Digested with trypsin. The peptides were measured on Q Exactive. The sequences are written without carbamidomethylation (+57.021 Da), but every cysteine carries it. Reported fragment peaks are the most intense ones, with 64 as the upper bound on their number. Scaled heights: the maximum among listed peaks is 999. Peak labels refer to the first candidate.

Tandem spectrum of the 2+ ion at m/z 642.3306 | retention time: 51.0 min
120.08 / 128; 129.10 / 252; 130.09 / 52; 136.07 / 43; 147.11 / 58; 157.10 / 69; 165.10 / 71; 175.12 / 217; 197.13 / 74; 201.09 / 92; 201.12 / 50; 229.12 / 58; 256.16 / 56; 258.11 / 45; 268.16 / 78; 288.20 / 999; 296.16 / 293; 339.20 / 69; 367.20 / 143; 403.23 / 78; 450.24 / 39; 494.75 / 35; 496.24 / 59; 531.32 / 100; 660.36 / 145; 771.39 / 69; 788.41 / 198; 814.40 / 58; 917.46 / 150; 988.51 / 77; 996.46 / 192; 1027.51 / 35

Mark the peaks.
y1 175.12
y2 288.20
y3 403.23
y4 531.32
y5 660.36
y6 788.41
y7 917.46
y8 988.51
y8++ 494.75
b3 296.16
b4 367.20
b5 496.24
b9 996.46
y6-NH3 771.39
y7-H2O++ 450.24
a2 197.13
a3 268.16
a4 339.20
int AE 201.09
int DI-CO 201.12
int DI 229.12
int LAA 256.16
int EQ 258.11

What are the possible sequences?
(-17.03)-QLAAEQEKDIR (99%)

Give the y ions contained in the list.
y1, y2, y3, y4, y5, y6, y7 and y8.

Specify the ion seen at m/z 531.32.
The identity of the m/z 531.32 peak is y4: the last 4 residues (KDIR), charge 1+.

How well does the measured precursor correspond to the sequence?
Referenced to the computed m/z of 642.3331, the error is -4.0 ppm.